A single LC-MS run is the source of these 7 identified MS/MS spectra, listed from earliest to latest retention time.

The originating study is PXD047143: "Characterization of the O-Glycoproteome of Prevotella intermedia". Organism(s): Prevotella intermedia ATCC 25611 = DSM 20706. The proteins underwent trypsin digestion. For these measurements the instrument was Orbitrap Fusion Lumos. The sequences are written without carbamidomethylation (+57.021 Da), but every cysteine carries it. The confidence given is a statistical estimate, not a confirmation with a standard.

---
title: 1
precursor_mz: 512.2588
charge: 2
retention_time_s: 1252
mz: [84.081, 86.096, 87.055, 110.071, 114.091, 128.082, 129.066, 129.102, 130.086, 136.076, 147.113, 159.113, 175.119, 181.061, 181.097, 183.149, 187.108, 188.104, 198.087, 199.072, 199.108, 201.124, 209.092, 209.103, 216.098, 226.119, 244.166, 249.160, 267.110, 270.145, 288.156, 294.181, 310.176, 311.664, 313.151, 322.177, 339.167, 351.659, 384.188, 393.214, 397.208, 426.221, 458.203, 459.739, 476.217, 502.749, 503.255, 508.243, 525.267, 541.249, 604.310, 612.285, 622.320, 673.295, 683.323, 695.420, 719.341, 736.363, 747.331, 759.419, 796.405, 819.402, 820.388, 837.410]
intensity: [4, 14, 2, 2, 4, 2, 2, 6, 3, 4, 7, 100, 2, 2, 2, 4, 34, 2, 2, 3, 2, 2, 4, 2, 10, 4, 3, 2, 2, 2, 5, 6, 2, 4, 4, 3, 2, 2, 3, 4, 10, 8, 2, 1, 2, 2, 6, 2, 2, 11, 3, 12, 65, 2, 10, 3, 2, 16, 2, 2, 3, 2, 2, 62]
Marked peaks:
immonium K-NH3 84.081
immonium N 87.055
y1-H2O 129.102
y1-NH3 130.086
immonium Y 136.076
y1 147.113
a2 159.113
b2 187.108
internal TN-CO 188.104
internal TN-H2O 198.087
internal VT 201.124
internal TN 216.098
internal PQ 226.119
b3-H2O 270.145
b3 288.156
y2 310.176
y5²⁺ 311.664
internal TNP 313.151
b4-H2O 384.188
y3 397.208
y8-H2O²⁺ 459.739
internal PQSY 476.217
precursor-H2O²⁺ 503.255
y4-NH3 508.243
y4 525.267
y5-H2O 604.310
y5 622.320
y6-NH3 719.341
y6 736.363
y7-H2O 819.402
y7-NH3 820.388
y7 837.410
What it could be:
1. SVTNPQSYK (confidence 0.99)
Modifications: none
Error: -0.2 ppm
Bonds covered: 7 of 8
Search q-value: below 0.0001
Precursor neutral mass: 1022.503 Da

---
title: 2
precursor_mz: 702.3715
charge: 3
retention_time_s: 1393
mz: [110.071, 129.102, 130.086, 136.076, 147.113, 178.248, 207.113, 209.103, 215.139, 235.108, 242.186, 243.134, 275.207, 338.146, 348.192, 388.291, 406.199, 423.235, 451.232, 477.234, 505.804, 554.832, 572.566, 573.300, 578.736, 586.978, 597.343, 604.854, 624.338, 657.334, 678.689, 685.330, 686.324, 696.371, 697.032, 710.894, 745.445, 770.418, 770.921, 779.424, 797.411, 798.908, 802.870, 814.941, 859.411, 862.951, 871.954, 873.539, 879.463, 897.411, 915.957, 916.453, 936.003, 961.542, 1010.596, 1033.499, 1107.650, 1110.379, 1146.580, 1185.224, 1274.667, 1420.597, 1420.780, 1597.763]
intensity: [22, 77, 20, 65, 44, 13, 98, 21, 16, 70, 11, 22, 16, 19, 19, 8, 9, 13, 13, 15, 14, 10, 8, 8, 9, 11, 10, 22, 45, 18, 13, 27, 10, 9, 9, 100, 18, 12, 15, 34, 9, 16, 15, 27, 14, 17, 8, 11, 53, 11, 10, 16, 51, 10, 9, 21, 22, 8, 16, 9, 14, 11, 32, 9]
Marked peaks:
immonium H 110.071
y1-H2O 129.102
y1-NH3 130.086
immonium Y 136.076
y1 147.113
a2 207.113
internal AH 209.103
internal LE-CO 215.139
b2 235.108
internal LK 242.186
internal LE 243.134
y2 275.207
internal EAH 338.146
b3 348.192
y3 388.291
internal YLE 406.199
internal LEAH 451.232
b4 477.234
y8²⁺ 505.804
y10²⁺ 604.854
y16³⁺ 624.338
a6 657.334
y17³⁺ 678.689
b6 685.330
precursor-H2O³⁺ 696.371
y12²⁺ 710.894
y6 745.445
y13-H2O²⁺ 770.418
y13-H2O²⁺ M+1 770.921
y13²⁺ 779.424
b14²⁺ 802.870
y14²⁺ 814.941
b15²⁺ 859.411
y7 873.539
y15²⁺ 879.463
b8 897.411
b16²⁺ 915.957
b16²⁺ M+1 916.453
y16²⁺ 936.003
y8 1010.596
y9 1107.650
y12 1420.780
What it could be:
1. AYLEAHPDTPHKDEILKK (confidence 0.99)
Modifications: none
Error: -1.2 ppm
Bonds covered: 15 of 17
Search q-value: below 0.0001
From protein: Zinc ribbon domain-containing protein (CTM58_03635, A0A2M8TTM9)
Location: 229-246
Precursor neutral mass: 2104.093 Da

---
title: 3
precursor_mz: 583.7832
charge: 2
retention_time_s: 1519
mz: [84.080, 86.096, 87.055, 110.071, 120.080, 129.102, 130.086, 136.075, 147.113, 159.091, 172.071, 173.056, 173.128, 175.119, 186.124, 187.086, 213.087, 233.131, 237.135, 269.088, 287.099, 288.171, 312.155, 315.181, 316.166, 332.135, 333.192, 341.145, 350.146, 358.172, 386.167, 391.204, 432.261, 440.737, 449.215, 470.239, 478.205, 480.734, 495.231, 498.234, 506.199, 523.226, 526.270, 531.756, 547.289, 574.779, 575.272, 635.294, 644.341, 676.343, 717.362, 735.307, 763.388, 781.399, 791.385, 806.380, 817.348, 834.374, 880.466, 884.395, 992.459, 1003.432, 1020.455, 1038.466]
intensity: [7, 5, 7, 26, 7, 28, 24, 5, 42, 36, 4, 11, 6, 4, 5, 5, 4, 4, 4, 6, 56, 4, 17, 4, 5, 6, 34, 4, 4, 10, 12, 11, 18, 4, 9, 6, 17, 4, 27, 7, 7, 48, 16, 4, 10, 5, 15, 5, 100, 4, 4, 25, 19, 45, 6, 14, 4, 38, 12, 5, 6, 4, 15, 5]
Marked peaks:
immonium K-NH3 84.080
immonium N 87.055
immonium H 110.071
y1-H2O 129.102
y1-NH3 130.086
y1 147.113
immonium W 159.091
internal GN 172.071
b2 173.056
internal PD 213.087
internal VH 237.135
b3-H2O 269.088
b3 287.099
internal PDV 312.155
y2-H2O 315.181
y2-NH3 316.166
y2 333.192
internal HPD 350.146
a4 358.172
b4 386.167
y6²⁺ 391.204
y3 432.261
y7²⁺ 440.737
internal VHPD 449.215
a5 495.231
internal PDVW 498.234
b5-NH3 506.199
b5 523.226
y9²⁺ 526.270
y4 547.289
precursor-H2O²⁺ 574.779
precursor-NH3²⁺ 575.272
y5 644.341
b7 735.307
y6-H2O 763.388
y6 781.399
a8 806.380
b8-NH3 817.348
b8 834.374
y7 880.466
a9 992.459
b9-NH3 1003.432
b9 1020.455
What it could be:
1. DGNVHPDVWK (confidence 0.99)
Modifications: none
Error: +0.2 ppm
Bonds covered: 9 of 9
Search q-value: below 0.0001
Precursor neutral mass: 1165.552 Da

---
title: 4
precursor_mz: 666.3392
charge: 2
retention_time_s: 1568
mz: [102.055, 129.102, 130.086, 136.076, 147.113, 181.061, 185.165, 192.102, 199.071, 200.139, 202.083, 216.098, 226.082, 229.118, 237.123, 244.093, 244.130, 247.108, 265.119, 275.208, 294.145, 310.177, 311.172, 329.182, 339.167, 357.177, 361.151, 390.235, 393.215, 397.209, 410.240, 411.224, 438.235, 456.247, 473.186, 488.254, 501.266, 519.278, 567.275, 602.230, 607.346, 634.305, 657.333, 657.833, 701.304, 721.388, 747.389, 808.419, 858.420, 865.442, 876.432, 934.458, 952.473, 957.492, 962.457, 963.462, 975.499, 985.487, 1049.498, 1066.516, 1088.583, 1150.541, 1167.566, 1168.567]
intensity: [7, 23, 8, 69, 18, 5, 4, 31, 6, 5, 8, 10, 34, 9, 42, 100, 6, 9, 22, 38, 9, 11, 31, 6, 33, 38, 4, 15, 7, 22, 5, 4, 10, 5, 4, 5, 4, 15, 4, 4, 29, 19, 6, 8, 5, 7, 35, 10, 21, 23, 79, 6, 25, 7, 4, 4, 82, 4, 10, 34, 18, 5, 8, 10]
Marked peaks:
a1 102.055
y1-H2O 129.102
y1-NH3 130.086
y1 147.113
a2 216.098
b2-H2O 226.082
internal VE 229.118
b2 244.093
internal DK 244.130
y2 275.208
a3 329.182
b3-H2O 339.167
b3 357.177
y3 390.235
b4-H2O 438.235
b4 456.247
internal LDED 473.186
y8²⁺ 488.254
y4-H2O 501.266
y4 519.278
b5-H2O 567.275
y5 634.305
precursor-H2O²⁺ 657.333
precursor-H2O²⁺ M+1 657.833
y6 747.389
y7-H2O 858.420
y7 876.432
y8-H2O 957.492
y8 975.499
y9 1088.583
What it could be:
1. ENIVELDEDKK (confidence 0.99)
Modifications: none
Error: +1.7 ppm
Bonds covered: 9 of 10
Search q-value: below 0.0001
Precursor neutral mass: 1330.664 Da

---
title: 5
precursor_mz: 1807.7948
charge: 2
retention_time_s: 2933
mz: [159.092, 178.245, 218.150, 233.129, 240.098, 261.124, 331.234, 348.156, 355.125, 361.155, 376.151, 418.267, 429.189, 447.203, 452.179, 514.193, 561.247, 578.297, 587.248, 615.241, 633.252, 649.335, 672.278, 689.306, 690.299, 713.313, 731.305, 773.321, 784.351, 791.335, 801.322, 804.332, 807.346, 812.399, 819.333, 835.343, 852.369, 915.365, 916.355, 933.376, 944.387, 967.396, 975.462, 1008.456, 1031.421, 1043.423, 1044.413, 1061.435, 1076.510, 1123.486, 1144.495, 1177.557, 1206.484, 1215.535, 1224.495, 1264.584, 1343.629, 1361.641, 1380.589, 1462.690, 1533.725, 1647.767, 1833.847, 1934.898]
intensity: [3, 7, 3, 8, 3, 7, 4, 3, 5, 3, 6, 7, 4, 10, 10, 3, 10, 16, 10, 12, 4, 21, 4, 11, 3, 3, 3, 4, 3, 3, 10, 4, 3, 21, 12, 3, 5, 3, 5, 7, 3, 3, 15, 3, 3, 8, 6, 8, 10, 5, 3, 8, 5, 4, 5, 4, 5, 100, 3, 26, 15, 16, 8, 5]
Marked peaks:
immonium W 159.092
y2 218.150
internal PY-CO 233.129
b2-H2O 240.098
internal PY 261.124
y3 331.234
b3-H2O 355.125
internal CSL 361.155
internal DPY 376.151
y4 418.267
internal WNQ 429.189
internal PYW 447.203
b4-H2O 452.179
internal PYWN 561.247
y5 578.297
b5-H2O 615.241
b5 633.252
y6 649.335
internal PYWNQ 689.306
internal PSTTYY 713.313
a6 791.335
b6-H2O 801.322
y7 812.399
b6 819.333
internal PYWNQY 852.369
b7-H2O 915.365
b7-NH3 916.355
b7 933.376
y8 975.462
b8-H2O 1043.423
b8-NH3 1044.413
b8 1061.435
y9 1076.510
y10 1177.557
b9-H2O 1206.484
b9 1224.495
y11 1264.584
y12-H2O 1343.629
y12 1361.641
b11 1380.589
y13 1462.690
y14 1533.725
y15 1647.767
y16 1833.847
y17 1934.898
What it could be:
1. EQDPYWNQYGVDNATWNATPSTTYYACSLAK (confidence 0.99)
Modifications: only the fixed ones
Error: +0.5 ppm
Bonds covered: 22 of 30
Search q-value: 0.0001
Precursor neutral mass: 3613.575 Da

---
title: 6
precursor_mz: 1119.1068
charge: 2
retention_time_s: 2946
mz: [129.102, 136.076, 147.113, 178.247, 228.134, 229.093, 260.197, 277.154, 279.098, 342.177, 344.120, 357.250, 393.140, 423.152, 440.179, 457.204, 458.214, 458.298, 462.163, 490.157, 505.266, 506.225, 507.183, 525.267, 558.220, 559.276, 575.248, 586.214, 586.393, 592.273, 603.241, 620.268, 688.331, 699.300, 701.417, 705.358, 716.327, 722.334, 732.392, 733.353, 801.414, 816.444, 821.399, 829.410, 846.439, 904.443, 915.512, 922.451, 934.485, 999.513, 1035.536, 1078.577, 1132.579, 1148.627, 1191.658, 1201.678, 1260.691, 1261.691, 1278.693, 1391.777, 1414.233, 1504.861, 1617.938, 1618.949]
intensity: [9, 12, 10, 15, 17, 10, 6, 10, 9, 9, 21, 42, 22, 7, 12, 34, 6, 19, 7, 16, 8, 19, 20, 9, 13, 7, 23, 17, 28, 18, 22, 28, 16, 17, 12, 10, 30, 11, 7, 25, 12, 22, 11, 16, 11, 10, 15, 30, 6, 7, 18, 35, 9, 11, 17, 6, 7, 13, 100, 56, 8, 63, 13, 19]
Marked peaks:
y1-H2O 129.102
immonium Y 136.076
y1 147.113
b2 228.134
internal NN 229.093
y2 260.197
internal YI 277.154
internal DY 279.098
b3 342.177
internal NND 344.120
y3 357.250
internal NDY 393.140
b4-NH3 440.179
b4 457.204
y4 458.298
internal DYIL 505.266
internal NDYI 506.225
internal NNDY 507.183
y5 586.393
a5 592.273
b5-NH3 603.241
b5 620.268
y6 701.417
a6 705.358
b6-NH3 716.327
b6 733.353
y7 816.444
b7-NH3 829.410
b7 846.439
y8 915.512
y9 1078.577
y10 1191.658
y11-H2O 1260.691
y11 1278.693
y12 1391.777
y13 1504.861
y14 1617.938
y14 M+1 1618.949
What it could be:
1. LNNDYILISLYVDDKTPLK (confidence 0.99)
Modifications: none
Error: -0.0 ppm
Bonds covered: 17 of 18
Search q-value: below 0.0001
Precursor neutral mass: 2236.199 Da

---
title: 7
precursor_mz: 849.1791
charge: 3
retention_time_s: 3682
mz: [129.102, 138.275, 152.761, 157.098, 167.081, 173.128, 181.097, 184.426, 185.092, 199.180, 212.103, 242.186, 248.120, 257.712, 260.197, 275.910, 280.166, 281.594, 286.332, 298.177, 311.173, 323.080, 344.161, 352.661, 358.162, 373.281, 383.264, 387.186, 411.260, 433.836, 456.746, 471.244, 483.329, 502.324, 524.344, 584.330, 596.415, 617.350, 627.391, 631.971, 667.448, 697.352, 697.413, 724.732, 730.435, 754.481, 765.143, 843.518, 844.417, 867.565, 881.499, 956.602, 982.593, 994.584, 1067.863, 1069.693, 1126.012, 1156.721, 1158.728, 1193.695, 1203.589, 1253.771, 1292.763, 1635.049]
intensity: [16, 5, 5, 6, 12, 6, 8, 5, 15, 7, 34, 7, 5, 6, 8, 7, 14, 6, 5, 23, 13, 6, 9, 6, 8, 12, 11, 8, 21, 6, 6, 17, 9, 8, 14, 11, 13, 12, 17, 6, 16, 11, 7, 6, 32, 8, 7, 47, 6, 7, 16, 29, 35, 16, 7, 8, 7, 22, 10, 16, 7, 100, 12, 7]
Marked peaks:
y1-H2O 129.102
internal PS-CO 157.098
internal PS-H2O 167.081
internal PS 185.092
internal PN 212.103
b2 242.186
y2 260.197
internal PSL-H2O 280.166
internal PSL 298.177
internal PNV 311.173
internal LDE 358.162
y3 373.281
internal ASLD 387.186
internal PSLI 411.260
internal ILDE 471.244
b4 483.329
y4 502.324
internal PSLII 524.344
b5 596.415
y5 617.350
y11²⁺ 627.391
b6 667.448
y6 730.435
b7 754.481
y7 843.518
b8 867.565
y8 956.602
b9 982.593
y9 1069.693
y10 1156.721
b11 1193.695
y11 1253.771
b12 1292.763
What it could be:
1. LKQLIASLDPNVPSLIILDEILK (confidence 0.99)
Modifications: none
Error: +0.5 ppm
Bonds covered: 18 of 22
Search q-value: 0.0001
Precursor neutral mass: 2544.515 Da